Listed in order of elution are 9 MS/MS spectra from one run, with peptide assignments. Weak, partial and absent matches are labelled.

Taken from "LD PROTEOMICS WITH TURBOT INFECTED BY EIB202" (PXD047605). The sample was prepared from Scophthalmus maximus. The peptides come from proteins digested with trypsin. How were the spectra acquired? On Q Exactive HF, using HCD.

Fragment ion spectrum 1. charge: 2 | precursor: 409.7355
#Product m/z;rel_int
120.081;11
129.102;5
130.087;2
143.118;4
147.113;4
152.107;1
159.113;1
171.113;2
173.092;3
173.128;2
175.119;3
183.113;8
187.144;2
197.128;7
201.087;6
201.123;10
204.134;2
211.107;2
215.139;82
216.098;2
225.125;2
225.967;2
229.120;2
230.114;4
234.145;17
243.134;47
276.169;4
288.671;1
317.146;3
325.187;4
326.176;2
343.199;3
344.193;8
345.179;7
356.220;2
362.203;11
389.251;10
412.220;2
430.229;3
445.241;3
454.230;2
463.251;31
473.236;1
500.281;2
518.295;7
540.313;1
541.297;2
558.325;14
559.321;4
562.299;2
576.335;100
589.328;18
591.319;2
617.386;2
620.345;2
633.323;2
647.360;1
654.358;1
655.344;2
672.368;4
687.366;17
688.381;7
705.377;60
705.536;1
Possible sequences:
1) LELTQSK | very likely
Elemental formula: C35H63N9O13
Precursor mass error: +2.3 ppm
Intensity explained: 74%
Order taken from the database: none
Explained peaks:
129.102: y1-H2O
130.087: y1-NH3
147.113: y1
215.139: a2
216.098: QS internal
225.125: b2-H2O
230.114: TQ internal
234.145: y2
243.134: b2
288.671: y5++
317.146: TQS internal
325.187: LTQ-H2O internal
343.199: LTQ internal
344.193: y3-H2O
345.179: y3-NH3
356.220: b3
362.203: y3
430.229: LTQS internal
445.241: y4-H2O
463.251: y4
558.325: y5-H2O
576.335: y5
687.366: y6-H2O
705.377: y6

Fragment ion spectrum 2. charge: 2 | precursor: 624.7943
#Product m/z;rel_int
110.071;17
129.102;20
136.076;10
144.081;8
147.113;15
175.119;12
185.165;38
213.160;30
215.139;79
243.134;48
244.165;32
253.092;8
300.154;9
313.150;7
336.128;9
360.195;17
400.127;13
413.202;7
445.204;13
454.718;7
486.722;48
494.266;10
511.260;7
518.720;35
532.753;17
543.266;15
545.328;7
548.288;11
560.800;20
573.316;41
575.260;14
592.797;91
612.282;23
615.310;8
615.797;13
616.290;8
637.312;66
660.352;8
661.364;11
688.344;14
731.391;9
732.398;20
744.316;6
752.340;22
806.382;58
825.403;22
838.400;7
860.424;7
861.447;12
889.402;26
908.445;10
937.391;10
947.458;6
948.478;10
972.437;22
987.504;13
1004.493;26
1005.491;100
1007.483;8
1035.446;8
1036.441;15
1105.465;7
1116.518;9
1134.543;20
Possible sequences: unassigned
Seems to contain ions of: LEGSEADTSLPK, 2+, precursor 623.81. Ions: y1 147.113, b2 243.134, y2 244.165, b3 300.154, y5 545.328, y6 660.352, y7 731.391, y10 1004.493

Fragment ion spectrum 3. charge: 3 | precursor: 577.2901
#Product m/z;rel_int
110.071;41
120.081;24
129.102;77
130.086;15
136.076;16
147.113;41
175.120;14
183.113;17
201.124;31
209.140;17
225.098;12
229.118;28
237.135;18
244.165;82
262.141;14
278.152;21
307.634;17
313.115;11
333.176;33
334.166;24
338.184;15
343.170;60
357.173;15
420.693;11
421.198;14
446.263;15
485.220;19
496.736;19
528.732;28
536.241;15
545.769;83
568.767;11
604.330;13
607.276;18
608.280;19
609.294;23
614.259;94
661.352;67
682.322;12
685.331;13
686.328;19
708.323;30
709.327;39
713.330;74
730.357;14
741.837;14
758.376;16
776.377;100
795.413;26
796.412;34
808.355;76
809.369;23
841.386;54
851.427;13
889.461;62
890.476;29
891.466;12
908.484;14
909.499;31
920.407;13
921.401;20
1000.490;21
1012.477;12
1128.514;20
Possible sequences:
1) SHLM[+15.9949]EVQLNGGTIADK selected as M+1 | very likely
Elemental formula: C72H121N21O26S
Intensity explained: 37%
Order taken from the database: S1-H2, L8-N9, G11-T12
Explained peaks:
110.071: imm H
129.102: y1-H2O
130.086: y1-NH3
147.113: y1
225.098: b2
262.141: y2
307.634: b5++
333.176: y3
338.184: b3
357.173: b6++
421.198: b7++
446.263: y4
485.220: b4
604.330: y6
614.259: b5
661.352: y7
685.331: a6
686.328: a6 M+1
713.330: b6
758.376: y8-NH3
841.386: b7
890.476: b8-CH4SO
Probably co-isolated: IDEDKDGFVTAEEMK, 3+, precursor 576.27. Ions: b2 229.118, y2 278.152, y4 536.241, y5 607.276, y6 708.323, b8 920.407

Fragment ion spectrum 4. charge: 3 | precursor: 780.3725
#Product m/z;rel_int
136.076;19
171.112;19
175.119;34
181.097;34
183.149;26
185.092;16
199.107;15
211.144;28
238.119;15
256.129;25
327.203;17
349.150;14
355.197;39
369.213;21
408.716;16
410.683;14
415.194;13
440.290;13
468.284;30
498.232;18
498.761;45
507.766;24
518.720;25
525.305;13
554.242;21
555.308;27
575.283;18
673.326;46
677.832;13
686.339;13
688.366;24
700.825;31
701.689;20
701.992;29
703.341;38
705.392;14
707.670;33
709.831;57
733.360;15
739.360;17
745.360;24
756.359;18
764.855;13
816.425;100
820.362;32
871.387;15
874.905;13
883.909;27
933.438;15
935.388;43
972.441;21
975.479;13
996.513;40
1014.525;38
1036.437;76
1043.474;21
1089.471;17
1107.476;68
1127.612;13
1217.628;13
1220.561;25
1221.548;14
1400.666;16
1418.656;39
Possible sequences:
1) KFTEYYTSVLC[+57.0215]FTTPGDGPR | toss-up
Explained peaks:
136.076: imm Y
175.119: y1
554.242: y10++
745.360: y14-H2O++
1089.471: y10-H2O
1107.476: y10
1220.561: y11

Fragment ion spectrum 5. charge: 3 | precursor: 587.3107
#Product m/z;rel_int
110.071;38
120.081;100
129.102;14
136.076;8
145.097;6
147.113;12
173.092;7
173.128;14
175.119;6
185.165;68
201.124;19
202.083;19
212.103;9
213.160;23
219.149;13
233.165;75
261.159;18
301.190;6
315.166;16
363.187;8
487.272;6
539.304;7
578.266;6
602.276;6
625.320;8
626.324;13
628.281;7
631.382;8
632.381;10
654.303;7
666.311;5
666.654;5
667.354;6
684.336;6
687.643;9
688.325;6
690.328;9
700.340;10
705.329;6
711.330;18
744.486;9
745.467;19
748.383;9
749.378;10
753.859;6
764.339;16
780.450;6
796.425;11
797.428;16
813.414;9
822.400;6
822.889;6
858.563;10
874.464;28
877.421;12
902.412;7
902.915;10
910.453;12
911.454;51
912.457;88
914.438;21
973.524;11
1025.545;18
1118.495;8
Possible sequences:
1) FVQEESFLLQHNIR | toss-up
Explained peaks:
110.071: imm H
120.081: imm F
175.119: y1
219.149: a2
539.304: y4
667.354: y5
748.383: y12-H2O++
780.450: y6

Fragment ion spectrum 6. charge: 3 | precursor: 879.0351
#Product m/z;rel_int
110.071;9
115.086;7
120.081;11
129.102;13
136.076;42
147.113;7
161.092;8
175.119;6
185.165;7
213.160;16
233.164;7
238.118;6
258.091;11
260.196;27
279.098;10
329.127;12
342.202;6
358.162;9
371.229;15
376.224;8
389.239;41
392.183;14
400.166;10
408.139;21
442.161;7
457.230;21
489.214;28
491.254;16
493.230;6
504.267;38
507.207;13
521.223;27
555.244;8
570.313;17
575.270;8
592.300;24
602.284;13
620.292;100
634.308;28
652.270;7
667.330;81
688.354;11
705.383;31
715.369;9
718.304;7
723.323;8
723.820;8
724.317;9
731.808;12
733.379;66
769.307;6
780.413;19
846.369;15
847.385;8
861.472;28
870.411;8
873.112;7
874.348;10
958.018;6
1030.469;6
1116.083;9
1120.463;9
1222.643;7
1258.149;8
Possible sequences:
1) IYDYYQPSDQTETDYTYPC[+57.0215]AAA | very likely
Elemental formula: C117H159N25O43S
Precursor mass error: +3.4 ppm
Intensity explained: 12%
Organism: Scophthalmus maximus
Order taken from the database: I1-D3, P7-T16, P18-A20
Explained peaks:
136.076: imm Y
161.092: y2
392.183: b3
489.214: y5
555.244: b4
652.270: y6
718.304: b5
846.369: b6

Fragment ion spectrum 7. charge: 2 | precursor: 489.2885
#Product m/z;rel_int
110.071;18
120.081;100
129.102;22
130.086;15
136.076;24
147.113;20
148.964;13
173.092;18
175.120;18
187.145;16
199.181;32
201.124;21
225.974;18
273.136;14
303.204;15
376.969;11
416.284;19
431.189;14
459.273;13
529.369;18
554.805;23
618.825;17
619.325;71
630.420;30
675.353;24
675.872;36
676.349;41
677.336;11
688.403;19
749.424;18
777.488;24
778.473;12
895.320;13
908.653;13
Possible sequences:
1) EAFTLLGVK | near certain
Elemental formula: C46H76N10O13
Precursor mass error: +3.2 ppm
Intensity explained: 37%
Order taken from the database: E1-A2, G7-V8
Explained peaks:
120.081: imm F
129.102: y1-H2O
130.086: y1-NH3
147.113: y1
173.092: a2
303.204: y3
416.284: y4
431.189: b4-H2O
529.369: y5
630.420: y6
777.488: y7

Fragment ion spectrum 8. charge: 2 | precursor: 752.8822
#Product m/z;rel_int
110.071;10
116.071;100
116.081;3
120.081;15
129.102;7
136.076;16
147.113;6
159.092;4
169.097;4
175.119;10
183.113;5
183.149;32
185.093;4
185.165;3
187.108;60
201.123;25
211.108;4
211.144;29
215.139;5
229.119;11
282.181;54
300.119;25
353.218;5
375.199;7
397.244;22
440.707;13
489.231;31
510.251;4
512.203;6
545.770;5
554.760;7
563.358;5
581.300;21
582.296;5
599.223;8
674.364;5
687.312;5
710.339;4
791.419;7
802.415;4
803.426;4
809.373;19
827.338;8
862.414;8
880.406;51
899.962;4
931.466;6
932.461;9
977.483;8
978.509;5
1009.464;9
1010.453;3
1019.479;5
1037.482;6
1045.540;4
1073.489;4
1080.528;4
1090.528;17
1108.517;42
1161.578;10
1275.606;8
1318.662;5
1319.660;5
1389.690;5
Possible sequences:
1) EVPSDPDSPLAPIAP | very likely
Elemental formula: C67H105N15O24
Precursor mass error: +2.8 ppm
Intensity explained: 47%
Organism: Scophthalmus maximus
Order taken from the database: E1-V2, P3-S8, P9-L10, P12-I13
Explained peaks:
116.071: y1
169.097: y2-H2O
187.108: y2
201.123: a2
211.108: b2-H2O
229.119: b2
282.181: y3-H2O
300.119: PSD internal
353.218: APIA internal
397.244: y4
563.358: PLAPIA internal
827.338: b8
1037.482: b10
1080.528: a11
1108.517: b11
1161.578: y12-H2O
1318.662: b13
1319.660: b13 M+1
1389.690: b14

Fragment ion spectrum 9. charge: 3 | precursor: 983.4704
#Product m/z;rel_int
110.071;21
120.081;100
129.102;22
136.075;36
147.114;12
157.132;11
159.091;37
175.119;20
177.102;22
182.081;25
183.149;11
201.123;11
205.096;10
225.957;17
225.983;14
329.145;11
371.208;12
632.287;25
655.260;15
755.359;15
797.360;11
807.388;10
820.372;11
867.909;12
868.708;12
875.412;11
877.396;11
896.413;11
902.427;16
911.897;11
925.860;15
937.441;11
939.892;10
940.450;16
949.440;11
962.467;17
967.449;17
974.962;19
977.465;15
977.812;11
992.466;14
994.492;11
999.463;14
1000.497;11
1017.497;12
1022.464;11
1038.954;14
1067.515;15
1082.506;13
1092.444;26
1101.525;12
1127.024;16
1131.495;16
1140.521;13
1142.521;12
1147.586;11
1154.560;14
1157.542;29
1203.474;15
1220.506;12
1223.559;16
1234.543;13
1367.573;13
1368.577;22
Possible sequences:
1) ALWLSENQSQPLLTFQTDEDPDSGEK | likely
Explained peaks:
120.081: imm F
129.102: y1-H2O
147.114: y1
157.132: a2
159.091: imm W
371.208: b3
632.287: y6
896.413: y16++
977.465: precursor-H2O+++
1092.444: y10
1140.521: b10-NH3
1157.542: b10
1203.474: y11-NH3
1220.506: y11
1367.573: y12